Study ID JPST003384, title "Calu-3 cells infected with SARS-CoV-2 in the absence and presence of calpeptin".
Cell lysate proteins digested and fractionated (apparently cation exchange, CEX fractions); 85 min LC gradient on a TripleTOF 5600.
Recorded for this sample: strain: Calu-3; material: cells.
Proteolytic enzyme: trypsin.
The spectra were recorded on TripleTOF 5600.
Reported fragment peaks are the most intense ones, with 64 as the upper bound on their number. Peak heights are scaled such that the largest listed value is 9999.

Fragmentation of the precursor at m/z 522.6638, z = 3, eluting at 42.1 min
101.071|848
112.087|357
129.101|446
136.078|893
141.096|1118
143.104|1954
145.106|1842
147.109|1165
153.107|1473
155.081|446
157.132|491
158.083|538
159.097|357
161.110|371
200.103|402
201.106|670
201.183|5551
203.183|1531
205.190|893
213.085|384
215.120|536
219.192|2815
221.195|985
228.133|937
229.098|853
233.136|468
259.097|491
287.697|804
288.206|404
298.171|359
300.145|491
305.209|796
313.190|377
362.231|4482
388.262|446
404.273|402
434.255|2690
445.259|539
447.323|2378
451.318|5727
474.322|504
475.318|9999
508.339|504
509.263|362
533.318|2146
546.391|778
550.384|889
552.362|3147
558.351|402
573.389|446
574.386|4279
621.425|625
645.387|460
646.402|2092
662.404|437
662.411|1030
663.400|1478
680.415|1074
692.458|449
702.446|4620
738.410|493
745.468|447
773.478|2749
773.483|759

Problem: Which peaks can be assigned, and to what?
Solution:
b2 475.318
y1 451.318
b4 702.446
b1 362.231
b3 574.386
y2 552.362
a2 447.323
y3-NH3 663.400
y3 680.415
y3-H2O 662.411
VQ internal 228.133
immonium Q 101.071
a3 546.391
b5 773.483
QA internal 200.103

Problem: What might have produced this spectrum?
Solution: (+304.21)-GLVQALQTK(+304.21)
Match confidence: 99%